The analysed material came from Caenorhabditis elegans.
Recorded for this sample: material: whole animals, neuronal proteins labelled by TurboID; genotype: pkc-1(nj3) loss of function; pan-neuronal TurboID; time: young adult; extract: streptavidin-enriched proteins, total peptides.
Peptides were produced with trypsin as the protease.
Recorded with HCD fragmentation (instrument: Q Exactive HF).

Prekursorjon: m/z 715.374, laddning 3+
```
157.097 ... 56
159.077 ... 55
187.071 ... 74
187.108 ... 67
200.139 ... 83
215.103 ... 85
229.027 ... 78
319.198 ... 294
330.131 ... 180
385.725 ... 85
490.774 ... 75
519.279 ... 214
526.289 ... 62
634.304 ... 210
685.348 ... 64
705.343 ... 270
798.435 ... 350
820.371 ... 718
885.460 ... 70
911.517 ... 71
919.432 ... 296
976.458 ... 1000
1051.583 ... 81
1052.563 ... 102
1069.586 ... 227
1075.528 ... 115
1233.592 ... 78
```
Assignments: y3 +TAK (319.20), y5 +AE (519.28), y6 +D (634.30), y7 +A (705.34), y8 +D (820.37), y9 +V (919.43), y10 +G (976.46), y11 +V (1075.53), y13 +SA (1233.59), b2 +VD (215.10), b3 +D (330.13), b6 +LKN (685.35), b7 +I (798.44), b8 +L (911.52), b10 +SA (1069.59), y2-H2O (200.14), b9-H2O++ (490.77), b10-H2O (1051.58), b10-NH3 (1052.56), b10-H2O++ (526.29), a2 (187.11), internal VG (157.10), internal SA (159.08), internal DA (187.07)
Candidate sequences: {"VDDLKNILSAVGVDADAETAK": "99%"}
Mods: none
Calculated mass: 2143.1008 Da
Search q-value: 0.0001
Protein: Large ribosomal subunit protein P2 (rplp-2.2, Q9U1X9)
Taxon: Caenorhabditis elegans
Measured neutral mass: 2143.100 Da
Order not fixed by the main ion series: V1-D2, L4-N6, S9-A10, A17-E18, T19-K21